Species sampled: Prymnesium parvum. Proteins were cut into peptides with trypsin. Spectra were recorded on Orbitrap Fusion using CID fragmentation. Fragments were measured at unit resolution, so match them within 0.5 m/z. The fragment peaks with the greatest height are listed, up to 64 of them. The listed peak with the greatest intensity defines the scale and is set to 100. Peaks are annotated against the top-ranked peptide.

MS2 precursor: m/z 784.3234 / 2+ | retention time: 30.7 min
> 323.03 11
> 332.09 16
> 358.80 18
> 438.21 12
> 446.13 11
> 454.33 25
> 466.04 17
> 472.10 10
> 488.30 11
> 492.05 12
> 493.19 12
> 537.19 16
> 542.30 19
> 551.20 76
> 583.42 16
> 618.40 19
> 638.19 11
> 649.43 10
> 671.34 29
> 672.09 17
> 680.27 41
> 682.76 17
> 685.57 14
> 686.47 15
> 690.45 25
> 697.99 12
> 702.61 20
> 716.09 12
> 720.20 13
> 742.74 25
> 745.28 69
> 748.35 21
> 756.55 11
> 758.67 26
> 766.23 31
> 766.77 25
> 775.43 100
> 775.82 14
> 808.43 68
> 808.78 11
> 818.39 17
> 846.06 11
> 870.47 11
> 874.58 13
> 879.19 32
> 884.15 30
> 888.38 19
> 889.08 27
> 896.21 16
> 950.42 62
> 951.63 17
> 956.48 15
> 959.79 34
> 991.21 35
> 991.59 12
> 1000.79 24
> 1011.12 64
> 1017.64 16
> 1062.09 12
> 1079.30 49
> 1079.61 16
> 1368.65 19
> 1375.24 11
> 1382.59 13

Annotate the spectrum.
* 551.20 = y4
* 680.27 = y5
* 808.43 = y6
* 879.19 = y7
* 950.42 = y8
* 1079.30 = y9
* 649.43 = y11²⁺
* 1368.65 = y12
* 618.40 = b6
* 888.38 = b9
* 446.13 = y3-H2O
* 472.10 = b5-NH3
* 671.34 = b7-H2O
* 870.47 = b9-H2O
* 775.43 = p-H2O²⁺

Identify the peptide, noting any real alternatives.
QAASMEAAQESC[Carbamidomethyl]ER
P(correct): 0.99
Not ruled out: -

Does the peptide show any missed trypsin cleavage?
None were missed.

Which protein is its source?
ubiquitinyl hydrolase 1 (AB1Y20_019635, A0AB34JUM4), residues 2205 to 2218.

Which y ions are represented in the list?
y4, y5, y6, y7, y8, y9, y11 and y12.

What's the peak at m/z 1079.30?
m/z 1079.30 is due to y9, that is, the last 9 residues (EAAQESCER), charge 1+.